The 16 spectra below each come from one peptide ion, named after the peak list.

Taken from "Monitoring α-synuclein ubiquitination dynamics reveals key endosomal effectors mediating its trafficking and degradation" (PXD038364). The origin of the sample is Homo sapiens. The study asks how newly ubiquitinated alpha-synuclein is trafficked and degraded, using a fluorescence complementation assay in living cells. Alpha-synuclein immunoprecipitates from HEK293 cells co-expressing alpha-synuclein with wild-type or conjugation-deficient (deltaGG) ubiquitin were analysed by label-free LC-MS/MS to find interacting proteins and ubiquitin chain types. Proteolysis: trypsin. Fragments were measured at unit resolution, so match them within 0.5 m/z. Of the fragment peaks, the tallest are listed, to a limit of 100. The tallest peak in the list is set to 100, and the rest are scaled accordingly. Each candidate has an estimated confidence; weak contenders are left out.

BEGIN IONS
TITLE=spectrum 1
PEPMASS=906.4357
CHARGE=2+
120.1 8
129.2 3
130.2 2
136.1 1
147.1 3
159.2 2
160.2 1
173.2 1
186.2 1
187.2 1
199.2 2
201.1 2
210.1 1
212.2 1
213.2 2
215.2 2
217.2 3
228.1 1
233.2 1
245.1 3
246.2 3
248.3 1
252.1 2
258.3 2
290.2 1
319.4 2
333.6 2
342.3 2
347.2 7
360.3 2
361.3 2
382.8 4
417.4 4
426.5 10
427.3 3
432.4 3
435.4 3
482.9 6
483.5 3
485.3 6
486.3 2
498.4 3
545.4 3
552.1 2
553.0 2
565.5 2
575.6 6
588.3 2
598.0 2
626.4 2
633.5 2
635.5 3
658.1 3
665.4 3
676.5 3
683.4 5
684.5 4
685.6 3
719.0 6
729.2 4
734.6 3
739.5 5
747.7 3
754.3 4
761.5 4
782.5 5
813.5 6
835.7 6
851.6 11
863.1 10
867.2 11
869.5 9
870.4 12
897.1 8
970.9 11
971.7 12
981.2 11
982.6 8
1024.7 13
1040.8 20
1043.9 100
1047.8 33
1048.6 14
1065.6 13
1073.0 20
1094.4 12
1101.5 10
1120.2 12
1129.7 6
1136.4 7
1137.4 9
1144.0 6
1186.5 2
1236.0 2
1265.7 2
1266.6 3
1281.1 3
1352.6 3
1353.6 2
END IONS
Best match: AAFGLSEAGFNTAC[+125.0477]VTK
Estimated probability: 0.90
Fragment assignments: 1065.6 y9 or b11, 120.1 imm. F, 1352.6 y12, 129.2 y1-H2O, 432.4 a5, 676.5 b7, 147.1 y1, 633.5 y11^2+, 1353.6 y12 isotope, 248.3 y2

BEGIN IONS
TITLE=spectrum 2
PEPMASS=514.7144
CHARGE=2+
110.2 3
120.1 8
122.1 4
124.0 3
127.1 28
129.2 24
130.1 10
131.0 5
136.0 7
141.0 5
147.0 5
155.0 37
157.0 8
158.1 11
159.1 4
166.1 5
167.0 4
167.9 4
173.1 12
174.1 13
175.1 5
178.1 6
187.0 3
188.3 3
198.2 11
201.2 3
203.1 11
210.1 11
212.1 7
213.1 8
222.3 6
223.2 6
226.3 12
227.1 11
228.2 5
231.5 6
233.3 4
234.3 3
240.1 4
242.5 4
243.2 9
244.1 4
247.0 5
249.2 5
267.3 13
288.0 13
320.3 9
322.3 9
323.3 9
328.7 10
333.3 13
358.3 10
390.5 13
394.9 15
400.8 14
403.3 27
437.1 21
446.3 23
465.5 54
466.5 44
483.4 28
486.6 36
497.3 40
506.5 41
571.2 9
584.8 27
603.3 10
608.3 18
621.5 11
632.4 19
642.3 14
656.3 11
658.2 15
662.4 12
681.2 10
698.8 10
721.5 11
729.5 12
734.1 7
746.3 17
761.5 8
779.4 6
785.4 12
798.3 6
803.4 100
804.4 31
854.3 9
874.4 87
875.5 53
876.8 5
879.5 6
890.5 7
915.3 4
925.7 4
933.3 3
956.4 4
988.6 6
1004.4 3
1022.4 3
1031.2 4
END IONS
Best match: GPAGNNDC[+125.0477]R
Estimated probability: 0.90
Fragment assignments: 803.4 y6, 874.4 y7, 875.5 y7 isotope, 155.0 b2, 486.6 y8^2+, 804.4 y6 isotope, 127.1 a2, 403.3 y2, 632.4 y4, 608.3 b7-H2O, 746.3 y5, 226.3 b3, 198.2 a3, 158.1 y1-NH3, 854.3 b8

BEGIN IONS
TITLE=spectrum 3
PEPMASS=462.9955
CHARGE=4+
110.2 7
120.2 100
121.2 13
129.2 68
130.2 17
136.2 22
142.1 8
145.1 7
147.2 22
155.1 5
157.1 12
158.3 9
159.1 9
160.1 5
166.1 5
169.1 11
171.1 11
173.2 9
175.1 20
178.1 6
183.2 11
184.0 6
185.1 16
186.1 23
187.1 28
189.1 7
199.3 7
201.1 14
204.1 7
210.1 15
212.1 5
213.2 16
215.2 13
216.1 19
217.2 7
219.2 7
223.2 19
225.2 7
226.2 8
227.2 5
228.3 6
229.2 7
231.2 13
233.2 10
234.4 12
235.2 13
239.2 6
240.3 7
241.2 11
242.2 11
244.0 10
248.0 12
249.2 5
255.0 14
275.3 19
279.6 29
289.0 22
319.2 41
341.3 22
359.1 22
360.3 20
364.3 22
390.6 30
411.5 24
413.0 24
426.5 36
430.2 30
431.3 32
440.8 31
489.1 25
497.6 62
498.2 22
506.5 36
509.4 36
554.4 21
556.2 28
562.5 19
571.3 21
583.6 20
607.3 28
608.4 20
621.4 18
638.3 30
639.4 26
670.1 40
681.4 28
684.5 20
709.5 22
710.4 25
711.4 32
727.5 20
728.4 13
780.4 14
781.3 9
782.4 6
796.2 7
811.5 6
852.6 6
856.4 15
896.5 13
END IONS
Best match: KKHPDSSVNFAEFSKK
Estimated probability: 0.99
Elemental formula: C83H129N23O25 | Calculated monoisotopic mass: 1847.9530 Da | Mass error: -0.1 ppm | Bond coverage: 7 of 15 | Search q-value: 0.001 | Residues the ladder does not order: K1-S7, V8-N9, F13-S14
Fragment assignments: 120.2 imm. F, 129.2 b2^2+ or y1-H2O, 497.6 b9^2+, 509.4 y4, 431.3 b8-H2O^2+, 638.3 y5, 709.5 y6, 147.2 y1, 275.3 y2, 621.4 y5-NH3, 856.4 y7, 780.4 b7, 110.2 imm. H, 240.3 b2-NH3, 229.2 a2, 239.2 b2-H2O

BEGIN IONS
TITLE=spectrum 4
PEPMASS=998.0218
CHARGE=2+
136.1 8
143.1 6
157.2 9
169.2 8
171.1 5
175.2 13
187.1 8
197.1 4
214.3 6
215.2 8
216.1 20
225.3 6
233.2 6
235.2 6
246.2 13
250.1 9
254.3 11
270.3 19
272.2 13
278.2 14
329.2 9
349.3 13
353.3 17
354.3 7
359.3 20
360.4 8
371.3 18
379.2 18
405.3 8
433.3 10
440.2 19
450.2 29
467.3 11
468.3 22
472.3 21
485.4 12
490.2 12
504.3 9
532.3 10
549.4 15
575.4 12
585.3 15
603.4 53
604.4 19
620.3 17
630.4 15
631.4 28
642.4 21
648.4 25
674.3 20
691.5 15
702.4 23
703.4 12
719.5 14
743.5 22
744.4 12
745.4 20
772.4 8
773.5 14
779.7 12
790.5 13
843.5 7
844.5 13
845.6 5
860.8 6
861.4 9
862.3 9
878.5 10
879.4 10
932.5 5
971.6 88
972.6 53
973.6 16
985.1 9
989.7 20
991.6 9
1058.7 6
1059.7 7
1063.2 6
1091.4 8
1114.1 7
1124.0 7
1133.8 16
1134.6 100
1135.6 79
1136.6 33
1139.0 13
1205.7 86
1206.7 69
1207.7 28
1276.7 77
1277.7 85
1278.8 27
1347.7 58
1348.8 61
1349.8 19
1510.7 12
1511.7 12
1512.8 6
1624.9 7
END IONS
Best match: VGLTNYAAAYC[+125.0477]TGLLLAR
Estimated probability: 0.90
Fragment assignments: 1134.6 y9, 971.6 y8, 1205.7 y10, 1135.6 y9 isotope, 1276.7 y11, 1206.7 y10 isotope, 1348.8 y12 isotope, 1347.7 y12, 972.6 y8 isotope, 603.4 y10^2+, 631.4 b6-NH3, 648.4 b6, 702.4 b7-NH3, 743.5 y7, 468.3 b5-NH3, 472.3 y4, 642.4 y6, 674.3 y12^2+, 359.3 y3, 270.3 b3, 371.3 b4, 353.3 b4-H2O, 620.3 a6, 691.5 a7, 630.4 b6-H2O, 585.3 y5, 719.5 b7, 175.2 y1, 790.5 b8, 246.2 y2, 744.4 y7 isotope, 1510.7 y13, 703.4 b7-NH3 isotope, 1511.7 y13 isotope, 467.3 b5-H2O, 157.2 b2 or y1-H2O, 861.4 b9, 772.4 b8-H2O, 136.1 imm. Y, 1624.9 y14, 843.5 b9-H2O

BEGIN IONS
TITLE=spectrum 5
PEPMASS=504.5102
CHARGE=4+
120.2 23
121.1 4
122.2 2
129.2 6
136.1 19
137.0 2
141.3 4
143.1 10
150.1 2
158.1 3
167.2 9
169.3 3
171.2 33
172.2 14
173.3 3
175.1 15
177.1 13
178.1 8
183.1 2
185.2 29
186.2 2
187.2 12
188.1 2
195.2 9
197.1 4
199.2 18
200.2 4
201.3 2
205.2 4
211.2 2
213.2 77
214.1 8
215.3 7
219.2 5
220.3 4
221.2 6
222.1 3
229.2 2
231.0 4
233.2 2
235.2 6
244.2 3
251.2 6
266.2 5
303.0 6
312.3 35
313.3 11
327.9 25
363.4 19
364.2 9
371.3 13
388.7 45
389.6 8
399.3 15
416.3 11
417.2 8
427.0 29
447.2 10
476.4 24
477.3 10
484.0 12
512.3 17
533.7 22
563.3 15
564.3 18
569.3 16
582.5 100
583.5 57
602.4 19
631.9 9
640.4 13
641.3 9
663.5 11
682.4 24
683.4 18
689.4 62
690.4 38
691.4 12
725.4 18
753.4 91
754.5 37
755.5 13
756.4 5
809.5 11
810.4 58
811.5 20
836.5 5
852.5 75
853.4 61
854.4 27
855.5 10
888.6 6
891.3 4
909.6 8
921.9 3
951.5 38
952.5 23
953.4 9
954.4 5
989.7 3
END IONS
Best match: GFGHIGIAVPDVYSAC[+125.0477]KR
Estimated probability: 0.90
Fragment assignments: 582.5 b12^2+ or y9^2+, 753.4 b8, 852.5 y6, 689.4 y5, 388.7 y9^3+, 951.5 y7, 754.5 b8 isotope, 427.0 b9^2+ or y6^2+, 682.4 b7, 476.4 y7^2+, 120.2 imm. F, 952.5 y7 isotope, 533.7 y8^2+ or y14-H2O^3+, 136.1 imm. Y, 602.4 y4, 725.4 a8, 512.3 b5, 569.3 b6, 175.1 y1, 399.3 b4, 177.1 a2, 631.9 y10^2+, 266.2 y3^2+, 205.2 b2, 158.1 y1-NH3

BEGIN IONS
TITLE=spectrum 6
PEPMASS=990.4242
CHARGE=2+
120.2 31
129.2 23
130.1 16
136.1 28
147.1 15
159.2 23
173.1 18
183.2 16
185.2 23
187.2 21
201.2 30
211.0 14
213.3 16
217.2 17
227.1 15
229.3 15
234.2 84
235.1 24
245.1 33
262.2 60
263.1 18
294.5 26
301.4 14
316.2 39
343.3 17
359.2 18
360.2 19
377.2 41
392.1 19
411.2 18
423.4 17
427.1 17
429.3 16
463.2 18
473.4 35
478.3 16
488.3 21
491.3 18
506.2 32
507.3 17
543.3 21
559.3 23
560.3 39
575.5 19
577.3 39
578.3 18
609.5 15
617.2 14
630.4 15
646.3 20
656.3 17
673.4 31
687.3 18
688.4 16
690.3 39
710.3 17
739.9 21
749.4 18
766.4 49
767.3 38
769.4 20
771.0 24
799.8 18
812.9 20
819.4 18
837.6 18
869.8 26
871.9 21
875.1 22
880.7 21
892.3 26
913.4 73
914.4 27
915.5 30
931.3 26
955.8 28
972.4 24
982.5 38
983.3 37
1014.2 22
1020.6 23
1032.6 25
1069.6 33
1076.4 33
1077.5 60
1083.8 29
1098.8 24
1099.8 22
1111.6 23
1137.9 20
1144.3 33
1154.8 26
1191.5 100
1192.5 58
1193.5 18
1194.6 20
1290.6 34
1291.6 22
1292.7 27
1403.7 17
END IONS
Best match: NFDEALVDYFC[+125.0477]DEFK
Estimated probability: 0.90
Fragment assignments: 1191.5 y8, 234.2 a2, 913.4 y6, 262.2 b2, 1192.5 y8 isotope, 766.4 y5, 377.2 b3, 577.3 b5, 560.3 b5-NH3, 690.3 b6, 1290.6 y9, 1076.4 y7, 245.1 b2-NH3, 506.2 b4, 120.2 imm. F, 673.4 b6-NH3, 136.1 imm. Y, 914.4 y6 isotope, 129.2 y1-H2O, 559.3 b5-H2O, 1291.6 y9 isotope, 360.2 b3-NH3, 359.2 b3-H2O, 578.3 b5 isotope, 1403.7 y10, 423.4 y3, 147.1 y1

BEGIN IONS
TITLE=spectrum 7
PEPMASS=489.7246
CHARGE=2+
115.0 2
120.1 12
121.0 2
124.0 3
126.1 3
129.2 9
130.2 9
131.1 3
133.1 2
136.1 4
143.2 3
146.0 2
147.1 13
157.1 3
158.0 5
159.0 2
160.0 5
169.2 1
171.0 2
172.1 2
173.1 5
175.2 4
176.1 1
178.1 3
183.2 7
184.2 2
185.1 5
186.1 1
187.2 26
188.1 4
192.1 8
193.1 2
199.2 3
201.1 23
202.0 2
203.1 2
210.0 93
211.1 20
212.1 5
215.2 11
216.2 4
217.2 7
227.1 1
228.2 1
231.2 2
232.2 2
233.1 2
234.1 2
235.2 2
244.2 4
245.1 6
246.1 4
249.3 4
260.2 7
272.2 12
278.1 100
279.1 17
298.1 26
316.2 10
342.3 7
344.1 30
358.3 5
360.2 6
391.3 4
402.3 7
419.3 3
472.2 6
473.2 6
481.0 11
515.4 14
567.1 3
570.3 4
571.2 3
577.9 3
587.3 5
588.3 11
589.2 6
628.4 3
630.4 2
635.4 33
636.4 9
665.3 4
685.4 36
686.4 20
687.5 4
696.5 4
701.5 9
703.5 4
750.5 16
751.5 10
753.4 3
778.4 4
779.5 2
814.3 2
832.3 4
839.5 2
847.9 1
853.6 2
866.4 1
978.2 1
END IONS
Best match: C[+125.0477]DFPIMK
Estimated probability: 0.90
Fragment assignments: 278.1 y2, 635.4 y5, 344.1 b2, 201.1 a1, 750.5 y6, 147.1 y1, 120.1 imm. F, 588.3 b4, 481.0 precursor-H2O^2+, 316.2 a2, 751.5 y6 isotope, 636.4 y5 isotope, 129.2 y1-H2O, 701.5 b5, 260.2 y2-H2O, 473.2 b3-H2O, 589.2 b4 isotope, 391.3 y3, 832.3 b6, 570.3 b4-H2O

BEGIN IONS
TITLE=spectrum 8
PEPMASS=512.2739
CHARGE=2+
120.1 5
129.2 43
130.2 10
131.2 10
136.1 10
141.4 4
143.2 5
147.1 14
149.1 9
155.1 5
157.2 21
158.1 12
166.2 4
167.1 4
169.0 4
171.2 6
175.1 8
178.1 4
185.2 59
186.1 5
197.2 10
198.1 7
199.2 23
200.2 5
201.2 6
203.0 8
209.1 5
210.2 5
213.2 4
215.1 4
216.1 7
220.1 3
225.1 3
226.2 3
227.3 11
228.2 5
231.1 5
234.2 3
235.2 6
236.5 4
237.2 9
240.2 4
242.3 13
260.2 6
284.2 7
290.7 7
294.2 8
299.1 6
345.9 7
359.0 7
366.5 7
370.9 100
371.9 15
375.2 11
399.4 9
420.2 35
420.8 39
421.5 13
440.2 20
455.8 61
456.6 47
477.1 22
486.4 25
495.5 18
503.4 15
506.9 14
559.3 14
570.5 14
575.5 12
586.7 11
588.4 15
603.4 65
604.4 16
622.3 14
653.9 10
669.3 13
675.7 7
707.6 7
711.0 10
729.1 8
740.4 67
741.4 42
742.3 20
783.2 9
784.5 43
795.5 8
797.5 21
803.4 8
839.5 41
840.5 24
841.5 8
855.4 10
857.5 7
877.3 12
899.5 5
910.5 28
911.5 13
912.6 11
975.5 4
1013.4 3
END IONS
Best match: IAVHC[+125.0477]TVR
Estimated probability: 0.90
Fragment assignments: 370.9 y5^2+, 740.4 y5, 603.4 y4, 455.8 y7^2+, 185.2 b2, 741.4 y5 isotope, 839.5 y6, 420.2 y6^2+, 910.5 y7, 840.5 y6 isotope, 157.2 a2 or y1-H2O, 604.4 y4 isotope, 503.4 precursor-H2O^2+, 911.5 y7 isotope, 375.2 y3, 175.1 y1, 284.2 b3, 167.1 b2-H2O

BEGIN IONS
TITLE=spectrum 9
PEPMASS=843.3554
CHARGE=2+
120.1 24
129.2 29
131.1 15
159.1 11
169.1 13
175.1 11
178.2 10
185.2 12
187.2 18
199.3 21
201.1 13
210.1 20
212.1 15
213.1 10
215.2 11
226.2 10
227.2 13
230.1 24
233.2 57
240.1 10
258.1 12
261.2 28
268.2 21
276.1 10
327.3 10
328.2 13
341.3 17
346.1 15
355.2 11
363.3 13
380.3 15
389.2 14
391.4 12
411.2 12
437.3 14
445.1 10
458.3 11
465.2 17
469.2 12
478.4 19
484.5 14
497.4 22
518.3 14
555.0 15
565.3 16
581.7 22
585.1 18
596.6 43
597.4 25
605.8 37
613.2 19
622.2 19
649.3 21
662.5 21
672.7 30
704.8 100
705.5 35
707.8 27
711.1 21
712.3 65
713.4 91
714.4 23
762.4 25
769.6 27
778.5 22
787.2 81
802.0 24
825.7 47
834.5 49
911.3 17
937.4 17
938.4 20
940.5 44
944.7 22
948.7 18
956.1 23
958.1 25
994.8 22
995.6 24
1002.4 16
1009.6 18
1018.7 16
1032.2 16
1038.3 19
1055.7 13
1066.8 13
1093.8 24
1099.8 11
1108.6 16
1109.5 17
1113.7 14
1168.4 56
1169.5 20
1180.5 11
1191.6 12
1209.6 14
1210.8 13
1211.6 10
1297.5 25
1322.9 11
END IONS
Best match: LFQEC[+125.0477]C[+125.0477]PHSTDR
Estimated probability: 0.90
Fragment assignments: 713.4 y10^2+, 787.2 y11^2+, 712.3 y6, 233.2 a2, 1168.4 y8, 834.5 precursor-H2O^2+, 940.5 y7, 261.2 b2, 1297.5 y9, 120.1 imm. F, 649.3 y9^2+, 1169.5 y8 isotope, 518.3 b4, 389.2 b3, 175.1 y1

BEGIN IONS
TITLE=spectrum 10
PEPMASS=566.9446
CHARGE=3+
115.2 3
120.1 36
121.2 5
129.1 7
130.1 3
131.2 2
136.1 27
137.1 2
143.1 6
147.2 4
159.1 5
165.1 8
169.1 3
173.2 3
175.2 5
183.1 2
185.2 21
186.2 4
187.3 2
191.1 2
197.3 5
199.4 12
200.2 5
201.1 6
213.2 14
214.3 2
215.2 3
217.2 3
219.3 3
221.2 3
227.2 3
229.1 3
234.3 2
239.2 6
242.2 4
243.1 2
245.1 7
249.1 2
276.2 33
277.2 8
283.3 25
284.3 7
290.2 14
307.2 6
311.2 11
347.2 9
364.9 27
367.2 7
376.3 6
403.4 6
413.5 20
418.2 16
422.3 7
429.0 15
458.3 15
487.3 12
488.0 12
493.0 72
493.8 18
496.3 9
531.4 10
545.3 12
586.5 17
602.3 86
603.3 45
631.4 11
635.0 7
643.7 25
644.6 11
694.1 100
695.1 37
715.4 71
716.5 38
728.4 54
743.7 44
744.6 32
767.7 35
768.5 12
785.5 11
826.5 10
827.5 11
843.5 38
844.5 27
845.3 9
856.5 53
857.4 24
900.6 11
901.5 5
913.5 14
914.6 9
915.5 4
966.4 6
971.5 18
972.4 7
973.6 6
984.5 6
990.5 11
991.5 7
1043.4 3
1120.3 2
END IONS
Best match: VLISDSLDPC[+125.0477]C[+125.0477]RK
Estimated probability: 0.90
Fragment assignments: 728.4 b7, 856.5 y5, 743.7 y11^2+, 843.5 b8, 364.9 b7^2+, 844.5 b8 isotope, 643.7 y9^2+, 857.4 y5 isotope, 185.2 a2, 413.5 b8-H2O^2+ or b4, 971.5 y6, 586.5 y8^2+, 429.0 y5^2+, 213.2 b2, 531.4 y3, 496.3 y11^3+, 129.1 y1-H2O, 422.3 b8^2+, 972.4 y6 isotope, 147.2 y1

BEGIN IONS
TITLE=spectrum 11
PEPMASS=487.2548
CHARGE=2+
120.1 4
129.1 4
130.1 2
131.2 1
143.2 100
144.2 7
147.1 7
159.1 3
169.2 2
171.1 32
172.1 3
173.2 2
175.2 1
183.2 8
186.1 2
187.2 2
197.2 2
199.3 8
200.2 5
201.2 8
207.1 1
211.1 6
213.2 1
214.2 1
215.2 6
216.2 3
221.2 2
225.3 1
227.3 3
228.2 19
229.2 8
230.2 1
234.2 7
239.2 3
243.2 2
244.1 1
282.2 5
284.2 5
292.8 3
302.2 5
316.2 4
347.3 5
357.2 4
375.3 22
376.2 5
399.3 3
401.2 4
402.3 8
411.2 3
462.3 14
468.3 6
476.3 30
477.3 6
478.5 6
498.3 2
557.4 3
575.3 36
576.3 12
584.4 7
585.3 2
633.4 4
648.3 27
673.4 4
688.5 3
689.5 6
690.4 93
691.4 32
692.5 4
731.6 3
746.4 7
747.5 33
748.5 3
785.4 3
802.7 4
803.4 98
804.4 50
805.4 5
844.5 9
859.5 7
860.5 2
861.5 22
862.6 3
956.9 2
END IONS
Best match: GLLDVTC[+125.0477]K
Estimated probability: 0.90
Fragment assignments: 143.2 a2, 803.4 y6, 690.4 y5, 804.4 y6 isotope, 575.3 y4, 171.1 b2, 691.4 y5 isotope, 476.3 y3, 375.3 y2, 576.3 y4 isotope, 402.3 y6^2+, 147.1 y1, 477.3 y3 isotope, 376.2 y2 isotope, 284.2 b3, 673.4 y5-NH3, 129.1 y1-H2O, 357.2 y2-H2O, 785.4 y6-H2O, 557.4 y4-H2O, 399.3 b4, 498.3 b5

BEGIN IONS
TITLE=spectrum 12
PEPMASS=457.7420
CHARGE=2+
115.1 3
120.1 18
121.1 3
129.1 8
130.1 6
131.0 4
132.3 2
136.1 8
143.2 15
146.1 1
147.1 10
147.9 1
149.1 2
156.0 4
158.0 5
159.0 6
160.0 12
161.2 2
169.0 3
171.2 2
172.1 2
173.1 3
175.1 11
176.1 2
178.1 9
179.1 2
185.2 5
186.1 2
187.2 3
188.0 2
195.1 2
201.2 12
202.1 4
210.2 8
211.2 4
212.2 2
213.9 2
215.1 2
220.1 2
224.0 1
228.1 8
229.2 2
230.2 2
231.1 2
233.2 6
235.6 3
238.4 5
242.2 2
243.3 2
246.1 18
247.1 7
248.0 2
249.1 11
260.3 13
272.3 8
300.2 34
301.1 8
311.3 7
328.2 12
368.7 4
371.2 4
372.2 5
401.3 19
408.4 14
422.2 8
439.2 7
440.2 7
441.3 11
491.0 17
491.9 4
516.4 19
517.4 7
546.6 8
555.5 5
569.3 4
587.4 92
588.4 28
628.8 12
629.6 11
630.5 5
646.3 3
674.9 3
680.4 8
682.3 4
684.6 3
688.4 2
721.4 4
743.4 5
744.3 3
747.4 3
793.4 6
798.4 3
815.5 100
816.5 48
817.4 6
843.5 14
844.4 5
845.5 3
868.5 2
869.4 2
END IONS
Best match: VC[+125.0477]ADLIR
Estimated probability: 0.90
Fragment assignments: 815.5 y6, 587.4 y5, 816.5 y6 isotope, 300.2 a2, 588.4 y5 isotope, 401.3 y3, 516.4 y4, 408.4 y6^2+, 328.2 b2, 175.1 y1, 517.4 y4 isotope, 371.2 a3, 798.4 y6-NH3

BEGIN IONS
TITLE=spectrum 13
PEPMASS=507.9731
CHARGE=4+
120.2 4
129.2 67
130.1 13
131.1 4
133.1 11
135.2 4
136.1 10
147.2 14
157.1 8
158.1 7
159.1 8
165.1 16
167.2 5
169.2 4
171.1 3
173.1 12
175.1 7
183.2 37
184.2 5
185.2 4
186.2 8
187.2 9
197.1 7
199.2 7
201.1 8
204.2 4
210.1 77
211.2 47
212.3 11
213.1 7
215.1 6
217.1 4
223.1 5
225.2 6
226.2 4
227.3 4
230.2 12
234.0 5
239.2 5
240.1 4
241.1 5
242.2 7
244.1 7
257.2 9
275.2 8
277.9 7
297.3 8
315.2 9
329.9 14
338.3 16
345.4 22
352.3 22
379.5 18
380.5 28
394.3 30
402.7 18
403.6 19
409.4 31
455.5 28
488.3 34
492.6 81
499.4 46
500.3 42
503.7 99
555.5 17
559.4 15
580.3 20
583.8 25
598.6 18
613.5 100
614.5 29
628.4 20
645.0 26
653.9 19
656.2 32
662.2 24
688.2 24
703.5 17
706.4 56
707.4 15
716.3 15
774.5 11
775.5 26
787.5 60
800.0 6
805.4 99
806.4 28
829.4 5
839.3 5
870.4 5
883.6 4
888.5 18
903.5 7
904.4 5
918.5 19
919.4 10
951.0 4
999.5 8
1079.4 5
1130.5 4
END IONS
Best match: C[+125.0477]HAEHTPEEEIDHTGAK
Estimated probability: 0.90
Fragment assignments: 613.5 y11^2+, 503.7 precursor-H2O^4+, 129.2 y1-H2O, 409.4 y11^3+, 645.0 b10^2+, 352.3 b5^2+, 628.4 y6 or b16^3+, 580.3 b9^2+, 402.7 b6^2+, 147.2 y1, 257.2 y3-H2O or y5^2+, 201.1 a1 or y2-NH3, 275.2 y3, 999.5 y9, 870.4 y8

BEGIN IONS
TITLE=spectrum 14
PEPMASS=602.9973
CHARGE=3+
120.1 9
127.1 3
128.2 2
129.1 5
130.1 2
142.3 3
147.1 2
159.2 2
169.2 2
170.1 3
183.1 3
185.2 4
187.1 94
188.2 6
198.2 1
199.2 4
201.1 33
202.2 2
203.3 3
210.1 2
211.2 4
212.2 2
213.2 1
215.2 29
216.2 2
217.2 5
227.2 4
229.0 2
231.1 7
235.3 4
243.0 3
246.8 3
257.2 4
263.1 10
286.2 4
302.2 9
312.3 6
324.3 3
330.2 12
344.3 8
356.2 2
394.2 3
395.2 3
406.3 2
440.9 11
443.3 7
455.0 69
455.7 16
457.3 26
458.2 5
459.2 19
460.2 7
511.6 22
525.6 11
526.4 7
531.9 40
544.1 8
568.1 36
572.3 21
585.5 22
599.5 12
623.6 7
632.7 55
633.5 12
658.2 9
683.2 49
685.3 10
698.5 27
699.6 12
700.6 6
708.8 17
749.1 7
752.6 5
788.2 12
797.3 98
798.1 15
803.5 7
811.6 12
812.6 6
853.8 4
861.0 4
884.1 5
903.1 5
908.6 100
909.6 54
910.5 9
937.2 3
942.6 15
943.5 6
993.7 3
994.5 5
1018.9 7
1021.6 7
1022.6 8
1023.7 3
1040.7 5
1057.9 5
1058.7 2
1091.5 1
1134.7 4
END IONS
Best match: DVC[+125.0477]TELLPLIKPQGR
Estimated probability: 0.90
Fragment assignments: 908.6 y8, 797.3 y13^2+, 187.1 a2, 455.0 y8^2+, 632.7 y11^2+, 909.6 y8 isotope, 683.2 y12^2+, 531.9 y13^3+, 568.1 y10^2+, 215.2 b2, 698.5 y6, 457.3 y4, 511.6 y9^2+, 585.5 y5, 455.7 y12^3+, 699.6 y6 isotope, 811.6 y7, 443.3 b3, 812.6 y7 isotope, 458.2 y4 isotope, 1134.7 y10, 406.3 y7^2+

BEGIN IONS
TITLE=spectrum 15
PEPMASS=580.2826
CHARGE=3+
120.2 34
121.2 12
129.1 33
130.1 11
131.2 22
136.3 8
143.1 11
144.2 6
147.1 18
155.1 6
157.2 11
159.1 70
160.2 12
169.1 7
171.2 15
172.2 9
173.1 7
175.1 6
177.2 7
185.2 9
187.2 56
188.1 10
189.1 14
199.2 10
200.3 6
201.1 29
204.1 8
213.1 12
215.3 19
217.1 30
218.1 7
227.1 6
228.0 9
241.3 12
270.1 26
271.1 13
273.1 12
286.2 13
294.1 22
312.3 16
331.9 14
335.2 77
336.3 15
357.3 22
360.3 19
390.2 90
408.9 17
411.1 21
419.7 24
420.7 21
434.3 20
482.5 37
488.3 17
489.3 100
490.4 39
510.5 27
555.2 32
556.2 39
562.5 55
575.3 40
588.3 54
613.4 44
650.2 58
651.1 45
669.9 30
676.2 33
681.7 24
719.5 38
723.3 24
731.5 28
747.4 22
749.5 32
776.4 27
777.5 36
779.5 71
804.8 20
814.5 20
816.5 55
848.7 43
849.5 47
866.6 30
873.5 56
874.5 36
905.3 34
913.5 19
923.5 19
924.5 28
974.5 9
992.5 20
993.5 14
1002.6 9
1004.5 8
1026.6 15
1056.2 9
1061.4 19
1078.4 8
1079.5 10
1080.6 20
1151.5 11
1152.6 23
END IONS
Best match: PGHLQEGFGC[+125.0477]VVTNR
Estimated probability: 0.90
Fragment assignments: 489.3 y4, 390.2 y3, 873.5 y7, 816.5 y6, 588.3 y5, 490.4 y4 isotope, 719.5 b7, 874.5 y7 isotope, 120.2 imm. F, 866.6 b8, 923.5 b9, 360.3 b7^2+, 408.9 y6^2+, 331.9 b6^2+, 1151.5 b10, 1002.6 y8-H2O, 175.1 y1, 155.1 b2

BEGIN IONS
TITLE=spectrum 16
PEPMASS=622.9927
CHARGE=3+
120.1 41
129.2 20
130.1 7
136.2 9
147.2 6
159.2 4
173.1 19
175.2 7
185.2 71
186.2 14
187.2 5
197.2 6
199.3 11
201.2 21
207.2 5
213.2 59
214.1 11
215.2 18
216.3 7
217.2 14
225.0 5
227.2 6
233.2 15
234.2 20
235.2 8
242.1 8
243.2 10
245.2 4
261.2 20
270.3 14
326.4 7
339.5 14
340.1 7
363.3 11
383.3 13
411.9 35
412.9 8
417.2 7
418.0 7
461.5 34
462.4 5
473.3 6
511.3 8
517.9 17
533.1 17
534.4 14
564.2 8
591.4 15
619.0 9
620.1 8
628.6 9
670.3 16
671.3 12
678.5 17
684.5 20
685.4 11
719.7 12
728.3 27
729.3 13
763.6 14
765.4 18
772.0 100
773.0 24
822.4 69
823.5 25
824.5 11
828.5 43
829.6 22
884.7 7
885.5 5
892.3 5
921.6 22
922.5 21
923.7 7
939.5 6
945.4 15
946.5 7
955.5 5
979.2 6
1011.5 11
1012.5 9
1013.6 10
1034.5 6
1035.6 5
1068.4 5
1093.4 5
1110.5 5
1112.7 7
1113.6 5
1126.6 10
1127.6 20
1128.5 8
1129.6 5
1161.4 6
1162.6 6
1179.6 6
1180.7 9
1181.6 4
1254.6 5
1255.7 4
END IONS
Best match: VLISSLQDC[+125.0477]LHGIESK
Estimated probability: 0.90
Fragment assignments: 185.2 a2, 213.2 b2, 728.3 y12^2+, 129.2 y1-H2O, 234.2 y2, 684.5 y11^2+, 765.4 y7-H2O, 533.1 y5, 670.3 y6, 217.2 y2-NH3, 1011.5 y8, 363.3 y3, 1126.6 y9, 1012.5 y8 isotope, 619.0 y10-H2O^2+, 884.7 y15^2+, 326.4 b3, 147.2 y1, 1254.6 y10, 1255.7 y10 isotope